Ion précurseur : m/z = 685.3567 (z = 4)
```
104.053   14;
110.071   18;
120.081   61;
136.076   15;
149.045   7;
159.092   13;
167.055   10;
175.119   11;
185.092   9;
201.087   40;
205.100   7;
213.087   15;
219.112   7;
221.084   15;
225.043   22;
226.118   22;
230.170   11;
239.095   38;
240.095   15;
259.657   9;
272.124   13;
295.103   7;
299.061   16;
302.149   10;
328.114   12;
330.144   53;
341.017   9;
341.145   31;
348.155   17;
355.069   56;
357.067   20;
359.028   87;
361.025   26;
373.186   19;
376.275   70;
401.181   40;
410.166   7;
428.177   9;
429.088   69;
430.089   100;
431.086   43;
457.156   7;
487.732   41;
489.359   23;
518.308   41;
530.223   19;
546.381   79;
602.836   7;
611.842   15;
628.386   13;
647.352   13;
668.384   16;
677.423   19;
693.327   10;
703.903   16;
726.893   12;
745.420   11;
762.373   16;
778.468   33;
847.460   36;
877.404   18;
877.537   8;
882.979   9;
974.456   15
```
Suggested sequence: (+229.16)-VEAVWAVTHLATADAPDDEPFVR
Probability correct: 99%
Modified residues: a TMT 6/10/11-plex tag on the N-terminus | Theoretical neutral mass: 2737.3914 Da | Explained intensity: 26% | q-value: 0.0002 | Source protein: Alanine racemase (alr, A0ABX6NIQ9) | Residues: 165-187 | Species: Oceanidesulfovibrio marinus | Neutral mass: 2737.398 Da | Stretches of unproven order: V1-V4, W5-H9, T12-D14, P20-V22
Fragment matches:
110.071,imm. H
120.081,imm. F
159.092,imm. W
175.119,y1
230.170,cleaved tag
259.657,y4++
328.114,internal PDD
457.156,internal PDDE
487.732,y8++
518.308,y4
602.836,b9-H2O++
611.842,b9++
628.386,b4
647.352,y5
668.384,b10++
703.903,b11++
745.420,b12-H2O++
762.373,y6
847.460,b14++
877.404,y7
882.979,b15++
974.456,y8

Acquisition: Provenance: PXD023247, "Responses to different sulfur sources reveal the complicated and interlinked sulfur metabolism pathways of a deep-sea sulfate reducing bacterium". Derived from Oceanidesulfovibrio marinus. Conditions of this sample: run type: fraction series; strain: CS1; material: cells. The peptides result from digestion with trypsin. The peptide ions were fragmented by HCD; the mass spectrometer was Q Exactive Plus.